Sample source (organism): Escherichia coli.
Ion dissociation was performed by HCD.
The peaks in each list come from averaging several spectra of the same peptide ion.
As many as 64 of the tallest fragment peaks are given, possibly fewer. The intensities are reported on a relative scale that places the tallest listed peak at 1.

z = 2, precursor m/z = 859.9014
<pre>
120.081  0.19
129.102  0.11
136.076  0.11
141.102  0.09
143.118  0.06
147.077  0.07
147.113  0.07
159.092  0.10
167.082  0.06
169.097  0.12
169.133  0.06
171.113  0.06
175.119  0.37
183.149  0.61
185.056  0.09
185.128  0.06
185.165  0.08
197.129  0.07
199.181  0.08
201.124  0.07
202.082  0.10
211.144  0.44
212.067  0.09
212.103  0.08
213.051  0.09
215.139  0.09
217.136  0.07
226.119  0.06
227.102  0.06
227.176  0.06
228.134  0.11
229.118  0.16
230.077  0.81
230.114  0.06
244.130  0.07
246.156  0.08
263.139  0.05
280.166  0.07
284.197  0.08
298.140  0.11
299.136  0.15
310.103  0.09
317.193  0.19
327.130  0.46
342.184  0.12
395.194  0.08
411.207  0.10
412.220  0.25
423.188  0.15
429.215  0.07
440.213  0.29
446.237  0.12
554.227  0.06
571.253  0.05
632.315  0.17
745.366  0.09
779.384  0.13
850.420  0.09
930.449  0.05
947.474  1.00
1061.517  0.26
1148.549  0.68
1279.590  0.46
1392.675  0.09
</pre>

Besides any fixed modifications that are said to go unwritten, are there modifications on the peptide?
No modifications to list.

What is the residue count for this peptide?
15 residues in total.

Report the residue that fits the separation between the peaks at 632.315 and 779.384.
A residue mass of 147.068, that of phenylalanine (F), matches the observed gap of 147.069.

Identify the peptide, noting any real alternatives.
DNPLMSNPAFWEAAR [high, 99%]

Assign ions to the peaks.
120.081 is F immonium; 141.102 is internal PA-CO; 159.092 is W immonium; 169.097 is internal PA; 175.119 is y1; 183.149 is internal PL-CO; 202.082 is a2; 211.144 is internal PL; 212.067 is b2-H2O; 212.103 is internal NP; 213.051 is b2-NH3; 230.077 is b2; 246.156 is y2; 299.136 is a3; 310.103 is b3-NH3; 317.193 is y3; 327.130 is b3; 342.184 is internal PLM; 412.220 is a4; 423.188 is b4-NH3; 429.215 is internal PLMS; 440.213 is b4; 446.237 is y4; 554.227 is b5-NH3; 571.253 is b5; 632.315 is y5; 745.366 is y13(2+); 779.384 is y6; 850.420 is y7; 930.449 is y8-NH3; 947.474 is y8; 1061.517 is y9; 1148.549 is y10; 1279.590 is y11; 1392.675 is y12

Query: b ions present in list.
b2, b3, b4 and b5.

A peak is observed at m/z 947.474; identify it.
Assignment for m/z 947.474: y8, i.e. the last 8 residues (PAFWEAAR), charge 1+.